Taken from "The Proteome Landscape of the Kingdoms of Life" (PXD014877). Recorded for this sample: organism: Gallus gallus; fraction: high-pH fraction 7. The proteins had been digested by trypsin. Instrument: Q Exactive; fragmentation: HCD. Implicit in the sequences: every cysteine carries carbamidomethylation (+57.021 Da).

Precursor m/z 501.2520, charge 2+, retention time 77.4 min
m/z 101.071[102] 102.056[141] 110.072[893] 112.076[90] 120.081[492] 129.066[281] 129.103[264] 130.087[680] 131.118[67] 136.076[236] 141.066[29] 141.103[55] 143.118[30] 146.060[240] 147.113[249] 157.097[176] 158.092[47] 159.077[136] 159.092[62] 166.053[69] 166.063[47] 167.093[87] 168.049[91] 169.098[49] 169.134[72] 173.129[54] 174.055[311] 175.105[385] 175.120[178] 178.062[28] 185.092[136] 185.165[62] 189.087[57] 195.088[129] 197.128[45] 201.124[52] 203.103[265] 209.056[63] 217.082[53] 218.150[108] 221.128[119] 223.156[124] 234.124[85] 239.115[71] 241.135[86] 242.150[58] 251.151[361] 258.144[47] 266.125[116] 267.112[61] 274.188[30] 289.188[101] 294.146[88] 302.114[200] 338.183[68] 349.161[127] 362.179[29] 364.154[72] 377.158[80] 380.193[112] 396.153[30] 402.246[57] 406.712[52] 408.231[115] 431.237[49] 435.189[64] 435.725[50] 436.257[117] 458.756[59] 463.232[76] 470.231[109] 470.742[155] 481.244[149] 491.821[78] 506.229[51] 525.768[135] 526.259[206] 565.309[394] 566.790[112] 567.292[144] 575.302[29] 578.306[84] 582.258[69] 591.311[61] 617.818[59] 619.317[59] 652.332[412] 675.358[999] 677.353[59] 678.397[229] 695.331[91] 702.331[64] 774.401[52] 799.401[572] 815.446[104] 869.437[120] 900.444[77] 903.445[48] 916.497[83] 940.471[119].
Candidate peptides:
  TTFSEFAAK 99%
Modifications: none | Elemental formula: C46H68N10O15 | Calculated mass: 1000.4866 Da | Precursor error: +2.9 ppm | Order taken from the database: S4-E5
Marked peaks:
- y1, 147.113
- y2, 218.150
- y3, 289.188
- y4, 436.257
- y6, 652.332
- y7, 799.401
- y8, 900.444
- b2, 203.103
- y1-18, 129.103
- y1-17, 130.087
- y2-17, 201.124
- b2-18, 185.092
- int(FSE), 364.154
- int(SEFA), 435.189
- imm E, 102.056
- imm F, 120.081